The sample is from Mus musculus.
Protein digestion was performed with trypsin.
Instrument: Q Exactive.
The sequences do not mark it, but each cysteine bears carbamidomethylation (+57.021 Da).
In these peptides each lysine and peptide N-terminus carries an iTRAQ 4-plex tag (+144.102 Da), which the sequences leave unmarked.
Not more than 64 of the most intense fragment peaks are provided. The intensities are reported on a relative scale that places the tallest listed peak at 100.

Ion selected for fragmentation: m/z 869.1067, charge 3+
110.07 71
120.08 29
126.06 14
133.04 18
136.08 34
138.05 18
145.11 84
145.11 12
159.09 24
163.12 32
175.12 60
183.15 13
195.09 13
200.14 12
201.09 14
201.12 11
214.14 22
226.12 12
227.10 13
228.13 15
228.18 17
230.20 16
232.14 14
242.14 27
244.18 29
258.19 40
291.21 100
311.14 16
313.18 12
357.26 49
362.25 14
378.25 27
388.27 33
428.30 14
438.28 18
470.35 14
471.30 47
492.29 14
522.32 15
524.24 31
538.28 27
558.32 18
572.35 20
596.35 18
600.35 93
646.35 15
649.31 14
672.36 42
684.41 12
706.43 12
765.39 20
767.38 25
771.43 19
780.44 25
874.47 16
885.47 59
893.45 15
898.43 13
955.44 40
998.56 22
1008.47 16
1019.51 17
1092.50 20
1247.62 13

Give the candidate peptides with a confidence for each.
LWNNVNLIVTSDHGMTQCSK
Confidence: 99%

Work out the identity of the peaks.
y(1) = 291.21; whole tag = 145.11; imm. H = 110.07; b(6) = 885.47; b(4) = 672.36; y(7) = 955.44; b(1) = 258.19; y(2) = 378.25; y(3) = 538.28; y(5) = 767.38; imm. W = 159.09; b(7) = 998.56; y(8) = 1092.50; b(5) = 771.43; imm. C(cam) = 133.04; b(3) = 558.32; a(1) = 230.20; y(4)-NH3 = 649.31; y(6) = 898.43

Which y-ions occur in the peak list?
y1, y2, y3, y5, y6, y7 and y8.